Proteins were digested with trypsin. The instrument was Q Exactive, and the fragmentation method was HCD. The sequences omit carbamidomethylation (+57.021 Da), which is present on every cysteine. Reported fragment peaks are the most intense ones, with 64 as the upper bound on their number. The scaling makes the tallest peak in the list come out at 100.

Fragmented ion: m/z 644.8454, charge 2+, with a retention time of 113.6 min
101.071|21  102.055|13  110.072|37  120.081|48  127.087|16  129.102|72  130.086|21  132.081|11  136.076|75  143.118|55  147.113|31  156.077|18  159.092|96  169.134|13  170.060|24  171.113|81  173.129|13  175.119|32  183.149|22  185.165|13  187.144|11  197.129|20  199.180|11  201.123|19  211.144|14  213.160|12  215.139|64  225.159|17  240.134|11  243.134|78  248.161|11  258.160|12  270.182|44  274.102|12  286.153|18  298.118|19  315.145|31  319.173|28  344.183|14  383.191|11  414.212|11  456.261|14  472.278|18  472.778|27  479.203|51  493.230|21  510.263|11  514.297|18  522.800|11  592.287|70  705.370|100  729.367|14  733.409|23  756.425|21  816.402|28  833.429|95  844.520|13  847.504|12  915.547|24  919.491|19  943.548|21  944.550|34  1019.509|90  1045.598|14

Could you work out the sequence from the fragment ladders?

The precursor sits at m/z 644.8454 with charge 2+, so the neutral mass is 1287.676 Da.

y-ion series, C-terminus onward, starting at 19.018 (water plus a proton):
y1 175.119: +156.101 = R
y3 319.173: +144.054 = possibly G + S
y4 479.203: +160.030 = C(+57.02)
y5 592.287: +113.084 = L/I
y6 705.370: +113.083 = L/I
y7 833.429: +128.059 = Q
y8 1019.509: +186.080 = W
From: last y ion; to: whole peptide (MH+); difference: 269.17 = possibly L/I + R

b ladder (N-terminus first), start = proton (1.007):
b2 171.113: +170.106 = possibly A + V, or G + L/I
b3 270.182: +99.069 = V
b4 456.261: +186.079 = W

These steps get as far as {170.106}VWQLLC{144.054}R, leaving the gaps open. L stands for leucine or isoleucine, which have the same mass.

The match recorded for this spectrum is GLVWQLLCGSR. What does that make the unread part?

170.106 Da is GL, whose residues add up to 170.106.
144.054 Da is GS, whose residues add up to 144.053.
Peptide mass: 1287.676 Da (calculated).

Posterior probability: 0.99
Peak assignments: {"immonium Q": 101.07, "a2": 143.12, "immonium W": 159.09, "b2": 171.11, "y1": 175.12, "int(LV-CO)": 185.17, "int(LV)": 213.16, "int(VW-CO)": 258.16, "b3": 270.18, "int(VW)": 286.15, "int(WQ)": 315.15, "y3": 319.17, "y6-H2O^2": 344.18, "int(VWQ)": 414.21, "b4": 456.26, "y4": 479.20, "y8^2": 510.26, "y5": 592.29, "y6": 705.37, "y7-NH3": 816.40, "y7": 833.43, "y8": 1019.51}
Probably co-isolated: LTDKGLQYVASIGVEVLK, 3+, precursor 645.04. Ions: y1 147.11, b2 215.14, b7 756.43, y8 844.52, y9 915.55, b8 919.49